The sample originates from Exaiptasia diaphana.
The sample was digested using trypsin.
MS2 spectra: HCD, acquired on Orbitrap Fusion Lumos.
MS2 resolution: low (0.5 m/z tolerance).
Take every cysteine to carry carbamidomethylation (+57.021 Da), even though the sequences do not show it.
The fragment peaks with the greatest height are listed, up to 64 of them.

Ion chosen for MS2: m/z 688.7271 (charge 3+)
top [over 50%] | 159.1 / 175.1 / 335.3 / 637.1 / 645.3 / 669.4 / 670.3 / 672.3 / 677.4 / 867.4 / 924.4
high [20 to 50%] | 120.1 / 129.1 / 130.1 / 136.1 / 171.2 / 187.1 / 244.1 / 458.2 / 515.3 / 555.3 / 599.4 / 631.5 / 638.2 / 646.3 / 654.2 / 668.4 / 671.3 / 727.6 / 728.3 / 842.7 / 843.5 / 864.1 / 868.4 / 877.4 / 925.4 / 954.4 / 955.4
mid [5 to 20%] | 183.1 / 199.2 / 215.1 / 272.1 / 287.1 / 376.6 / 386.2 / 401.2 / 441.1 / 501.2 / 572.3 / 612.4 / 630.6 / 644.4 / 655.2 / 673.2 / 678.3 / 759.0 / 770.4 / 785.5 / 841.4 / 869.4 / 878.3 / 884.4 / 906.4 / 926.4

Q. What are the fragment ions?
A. imm W = 159.1; y1 = 175.1; b2 = 244.1; y5 = 501.2; b5 = 555.3; y6 = 572.3; b12²⁺ = 599.4; b6 = 668.4; y7 = 669.4; y7 iso1 = 670.3; y8 = 770.4; y9 = 867.4; y9 iso1 = 868.4; y10-H2O = 906.4; y10 = 924.4; y10 iso1 = 925.4; b10 = 954.4; b10 iso1 = 955.4

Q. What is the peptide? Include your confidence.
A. KDVLVITGGAWGPTPAAAALR
Confidence: almost certain, 99%

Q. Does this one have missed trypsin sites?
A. The number of missed sites is 1: after K1.

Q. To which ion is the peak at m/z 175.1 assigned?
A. The peak at m/z 175.1 is assigned to y1, which represents the last residue (R), charge 1+.